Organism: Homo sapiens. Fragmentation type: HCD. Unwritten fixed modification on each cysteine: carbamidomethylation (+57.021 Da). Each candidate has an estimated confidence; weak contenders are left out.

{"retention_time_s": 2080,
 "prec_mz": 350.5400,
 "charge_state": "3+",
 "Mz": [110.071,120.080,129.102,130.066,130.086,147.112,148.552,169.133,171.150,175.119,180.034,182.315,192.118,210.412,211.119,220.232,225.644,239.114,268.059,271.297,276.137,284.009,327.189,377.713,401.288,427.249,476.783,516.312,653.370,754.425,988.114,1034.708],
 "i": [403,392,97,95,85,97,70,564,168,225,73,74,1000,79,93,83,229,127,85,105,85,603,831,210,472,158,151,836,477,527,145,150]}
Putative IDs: {"PVVTHDLLR": "confident"}
Modified residues: none
Calculated monoisotopic mass: 1048.6029 Da
Bond coverage: 7 of 8
Source protein: E3 ubiquitin-protein ligase HECTD1 (HECTD1, Q9ULT8)
Position in protein: 291-299
Marked peaks: 110.071 [Imm-H], 169.133 [a(2)], 175.119 [y(1)], 211.119 [int TH-CO], 239.114 [int TH], 327.189 [y(5)(2+)], 377.713 [y(6)(2+)], 401.288 [y(3)], 427.249 [y(7)(2+)], 476.783 [y(8)(2+)], 516.312 [y(4)], 653.370 [y(5)], 754.425 [y(6)]